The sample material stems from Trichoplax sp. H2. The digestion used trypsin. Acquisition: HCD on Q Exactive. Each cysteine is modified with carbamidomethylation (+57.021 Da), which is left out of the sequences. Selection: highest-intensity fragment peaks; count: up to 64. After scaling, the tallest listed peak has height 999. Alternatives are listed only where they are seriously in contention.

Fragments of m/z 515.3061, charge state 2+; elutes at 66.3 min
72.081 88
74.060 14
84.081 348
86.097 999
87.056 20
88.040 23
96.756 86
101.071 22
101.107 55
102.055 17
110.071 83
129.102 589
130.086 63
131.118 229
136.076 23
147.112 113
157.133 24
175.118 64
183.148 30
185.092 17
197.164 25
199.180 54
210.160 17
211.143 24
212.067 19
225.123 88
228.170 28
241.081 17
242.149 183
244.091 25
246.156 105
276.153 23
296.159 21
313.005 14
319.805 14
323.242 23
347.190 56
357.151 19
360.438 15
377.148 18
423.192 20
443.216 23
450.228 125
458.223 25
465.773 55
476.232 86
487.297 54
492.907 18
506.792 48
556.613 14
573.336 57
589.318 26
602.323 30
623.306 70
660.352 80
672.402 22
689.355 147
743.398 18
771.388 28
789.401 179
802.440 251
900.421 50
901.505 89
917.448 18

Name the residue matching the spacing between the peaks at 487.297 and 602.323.
Observed 115.026, residue mass 115.027, matched to aspartate (D).

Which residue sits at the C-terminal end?
R, that is, arginine.

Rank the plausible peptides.
KVISDVVGGR
Estimated confidence: 99%

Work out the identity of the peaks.
imm L/I = 86.097, imm K-NH3 = 84.081, y8 = 802.440, y7 = 689.355, y9 = 901.505, imm V = 72.081, y1 = 175.118, a1 = 101.107, y5 = 487.297, parent-NH3(2+) = 506.792, y6 = 602.323, b2 = 228.170, b2-NH3 = 211.143, b3-H2O = 323.242, imm D = 88.040, b2-H2O = 210.160
Probable second peptide in the scan: LQEAIEAEK (2+, m/z 515.77): y1 = 147.112, b2 = 242.149, y2 = 276.153, y3 = 347.190, y4 = 476.232, y5 = 589.318, y6 = 660.352, y7 = 789.401, y8 = 917.448